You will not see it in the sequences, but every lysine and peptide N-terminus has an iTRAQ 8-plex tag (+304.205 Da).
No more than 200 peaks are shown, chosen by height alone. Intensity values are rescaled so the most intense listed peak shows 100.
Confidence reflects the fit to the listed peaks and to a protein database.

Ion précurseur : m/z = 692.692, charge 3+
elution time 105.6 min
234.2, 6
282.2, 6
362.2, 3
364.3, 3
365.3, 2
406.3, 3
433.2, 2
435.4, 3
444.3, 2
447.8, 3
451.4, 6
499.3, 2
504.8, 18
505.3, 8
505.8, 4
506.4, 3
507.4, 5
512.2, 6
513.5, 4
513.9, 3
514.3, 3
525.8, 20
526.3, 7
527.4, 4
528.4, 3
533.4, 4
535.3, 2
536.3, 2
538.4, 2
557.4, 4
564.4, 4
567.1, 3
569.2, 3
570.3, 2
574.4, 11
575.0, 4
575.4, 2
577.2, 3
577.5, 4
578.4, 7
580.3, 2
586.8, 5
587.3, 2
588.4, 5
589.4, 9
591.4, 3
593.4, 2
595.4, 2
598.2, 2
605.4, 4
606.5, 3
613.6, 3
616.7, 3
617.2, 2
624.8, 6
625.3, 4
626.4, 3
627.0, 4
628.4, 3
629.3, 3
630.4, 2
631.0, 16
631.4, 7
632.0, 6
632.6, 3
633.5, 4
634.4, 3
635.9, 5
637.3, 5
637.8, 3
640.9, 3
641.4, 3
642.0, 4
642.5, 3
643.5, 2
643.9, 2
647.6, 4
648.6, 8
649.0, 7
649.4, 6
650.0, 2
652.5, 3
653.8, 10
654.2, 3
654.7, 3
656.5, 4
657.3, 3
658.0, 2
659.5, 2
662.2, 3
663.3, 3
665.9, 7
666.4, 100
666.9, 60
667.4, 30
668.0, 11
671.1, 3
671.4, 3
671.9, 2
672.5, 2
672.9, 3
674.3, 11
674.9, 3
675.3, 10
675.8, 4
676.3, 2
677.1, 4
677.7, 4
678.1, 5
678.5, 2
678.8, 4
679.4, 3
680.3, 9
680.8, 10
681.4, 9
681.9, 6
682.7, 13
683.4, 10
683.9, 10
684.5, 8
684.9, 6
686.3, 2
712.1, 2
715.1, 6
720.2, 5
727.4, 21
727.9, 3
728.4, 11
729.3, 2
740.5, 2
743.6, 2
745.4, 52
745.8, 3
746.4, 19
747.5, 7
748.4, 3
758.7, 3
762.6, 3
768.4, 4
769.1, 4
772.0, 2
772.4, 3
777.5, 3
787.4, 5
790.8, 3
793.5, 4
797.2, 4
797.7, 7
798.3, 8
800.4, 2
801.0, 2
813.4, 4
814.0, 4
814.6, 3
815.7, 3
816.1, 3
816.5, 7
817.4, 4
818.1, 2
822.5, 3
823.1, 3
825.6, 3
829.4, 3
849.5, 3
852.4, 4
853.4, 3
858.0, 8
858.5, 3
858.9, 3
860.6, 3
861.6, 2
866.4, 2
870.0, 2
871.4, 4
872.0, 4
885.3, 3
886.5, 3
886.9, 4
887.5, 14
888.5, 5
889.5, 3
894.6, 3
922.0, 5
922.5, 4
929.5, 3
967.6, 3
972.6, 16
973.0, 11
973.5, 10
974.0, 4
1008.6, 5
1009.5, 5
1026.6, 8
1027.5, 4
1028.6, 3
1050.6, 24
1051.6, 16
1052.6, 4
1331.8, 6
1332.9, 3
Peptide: TTPPSVYPLAPGSAAQTN
Est. probability: 0.90
Modifications: only the fixed ones
Chemical formula: C85[13C]7H146N23[15N]O30
Monoisotopic mass: 2075.0842 Da
Matched intensity: 31%
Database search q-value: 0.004
Order taken from the database: P3-V6, P11-A14
Marked peaks:
y2: 234.2
y3: 362.2
y4: 433.2
y8: 745.4
y9: 816.5
y10: 929.5
y11: 1026.6
b1: 406.3
b2: 507.4
b6: 887.5
b7: 1050.6
b7^2: 525.8
b9^2: 631.0
b10: 1331.8
b10^2: 666.4
b15^2: 858.0
b17^2: 972.6
y8-18: 727.4
b4-18: 683.4
b8^2 or y6-17: 574.4
y9 13C: 817.4
b6 13C: 888.5
y11 13C: 1027.5
b7 13C: 1051.6
b10 13C: 1332.9

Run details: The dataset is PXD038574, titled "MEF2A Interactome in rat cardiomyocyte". The sample is from Rattus norvegicus. The sample: strain: Sprague Dawley; material: primary neonatal cardiomyocytes; treatment: anti-Flag immunoprecipitation; medium: DMEM/F12 with 10% fetal bovine serum; mixed conditions: 3 Flag-MEF2A transfected and 3 non-transfected control IPs. The proteins underwent trypsin digestion. Measured on Orbitrap Fusion (CID). MS2 resolution: low (0.5 m/z tolerance).